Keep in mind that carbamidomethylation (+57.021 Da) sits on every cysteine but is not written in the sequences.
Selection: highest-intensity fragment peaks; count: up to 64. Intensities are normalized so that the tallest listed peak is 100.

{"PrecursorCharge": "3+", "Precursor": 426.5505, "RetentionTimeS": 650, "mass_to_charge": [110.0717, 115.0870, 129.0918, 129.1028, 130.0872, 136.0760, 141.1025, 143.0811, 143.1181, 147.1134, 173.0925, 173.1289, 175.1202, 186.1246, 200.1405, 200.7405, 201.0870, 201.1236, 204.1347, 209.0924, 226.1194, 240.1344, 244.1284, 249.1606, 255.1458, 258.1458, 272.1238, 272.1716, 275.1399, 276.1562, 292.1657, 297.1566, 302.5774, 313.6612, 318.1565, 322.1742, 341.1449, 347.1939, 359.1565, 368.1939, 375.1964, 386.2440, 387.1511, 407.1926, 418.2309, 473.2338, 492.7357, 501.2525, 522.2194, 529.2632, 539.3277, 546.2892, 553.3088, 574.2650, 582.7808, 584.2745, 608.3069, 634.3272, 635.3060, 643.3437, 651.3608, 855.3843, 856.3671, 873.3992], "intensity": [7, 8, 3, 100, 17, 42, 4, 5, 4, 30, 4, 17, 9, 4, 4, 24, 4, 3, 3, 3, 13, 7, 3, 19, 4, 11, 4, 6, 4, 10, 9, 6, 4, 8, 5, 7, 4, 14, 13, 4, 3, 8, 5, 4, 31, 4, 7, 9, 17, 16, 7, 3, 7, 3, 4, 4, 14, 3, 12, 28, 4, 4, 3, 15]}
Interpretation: LYKDDPQAAEK, probability 99%
Formula: C56H88N14O20
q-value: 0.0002
From protein: 3-hydroxyacyl-CoA dehydrogenase (GEV33_005466, A0A8J6LDV3)
Residues: 75-85
Protein's organism: Tenebrio molitor
Observed mass: 1276.630 Da
Residues the ladder does not order: none
Fragment ions:
- 147.1134: y1
- 276.1562: y2
- 347.1939: y3
- 418.2309: y4
- 546.2892: y5
- 643.3437: y6
- 322.1742: y6 2+
- 873.3992: y8
- 501.2525: y9 2+
- 582.7808: y10 2+
- 635.3060: b5
- 318.1565: b5 2+
- 129.1028: y1-H2O
- 130.0872: y1-NH3
- 258.1458: y2-H2O
- 529.2632: y5-NH3
- 313.6612: y6-NH3 2+
- 855.3843: y8-H2O
- 856.3671: y8-NH3
- 574.2650: y10-NH3 2+
- 249.1606: a2
- 115.0870: internal-AA-CO
- 143.0811: internal-AA
- 173.0925: internal-AE-CO
- 201.0870: internal-AE
- 226.1194: internal-PQ
- 244.1284: internal-KD
- 272.1238: internal-AAE
- 292.1657: internal-YK
- 297.1566: internal-PQA
- 341.1449: internal-DPQ
- 359.1565: internal-KDD
- 368.1939: internal-PQAA
- 407.1926: internal-YKD
- 522.2194: internal-YKDD
- 136.0760: Y immonium

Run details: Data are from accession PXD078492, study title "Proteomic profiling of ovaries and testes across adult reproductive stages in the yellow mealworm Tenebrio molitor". The sample material stems from Tenebrio molitor. Experimental condition: material: ovary; time: 1 days post-eclosion. Digestion enzyme: trypsin. Measured on Q Exactive HF (HCD).